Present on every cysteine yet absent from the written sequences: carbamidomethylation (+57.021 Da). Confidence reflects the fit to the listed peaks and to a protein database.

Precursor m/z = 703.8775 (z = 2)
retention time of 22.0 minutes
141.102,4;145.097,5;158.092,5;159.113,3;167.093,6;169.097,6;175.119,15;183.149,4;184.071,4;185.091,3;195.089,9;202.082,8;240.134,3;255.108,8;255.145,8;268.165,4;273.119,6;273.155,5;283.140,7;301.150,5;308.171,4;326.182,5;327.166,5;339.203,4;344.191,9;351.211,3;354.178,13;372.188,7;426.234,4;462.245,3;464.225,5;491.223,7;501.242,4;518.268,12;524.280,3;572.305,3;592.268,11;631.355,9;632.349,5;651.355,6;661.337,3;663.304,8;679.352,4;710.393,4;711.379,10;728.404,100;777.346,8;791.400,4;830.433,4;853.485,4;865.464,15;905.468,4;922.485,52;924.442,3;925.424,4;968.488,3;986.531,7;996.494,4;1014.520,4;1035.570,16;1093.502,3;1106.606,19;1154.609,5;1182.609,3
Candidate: GGSVAIGHPLGASGAR (confident, 99%)
PTMs: none
Formula: C59H99N21O19
Mass error: -1.5 ppm
Explained intensity: 71%
Cleavages seen: 9 of 15
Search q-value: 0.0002
Order taken from the database: G1-S3, G11-A15
Peak annotations: y(8) 728.404; y(10) 922.485; y(12) 1106.606; y(11) 1035.570; y(1) 175.119; y(9) 865.464; b(5)-H2O 354.178; y(6) 518.268; y(8)-NH3 711.379; a(5) 344.191; int. GH 195.089; y(7) 631.355; b(3) 202.082; b(5) 372.188; b(4)-H2O 283.140; int. GH-CO 167.093; int. GASG 273.119; a(8) 651.355; b(4) 301.150; a(4) 273.155; y(1)-NH3 158.092; y(6)-NH3 501.242; int. IGH 308.171; b(8) 679.352; b(3)-H2O 184.071; int. PLG 268.165; y(8)-H2O 710.393; int. PLGA 339.203; int. PLGAS 426.234; b(8)-H2O 661.337; b(7)-H2O 524.280; b(14)-H2O 2+ 572.305

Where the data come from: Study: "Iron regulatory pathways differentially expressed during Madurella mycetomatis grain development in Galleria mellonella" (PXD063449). The sample is from Madurella mycetomatis. The sample: strain: MM55; material: mycelia; treatment: iron limitation; time: 7 days; medium: iron-deplete yeast nitrogen base with glucose and glutamine, pH 6.5; extract: SDS lysate, FASP tryptic digest. Digestion protease: trypsin. Instrument = Q Exactive; fragmentation = HCD.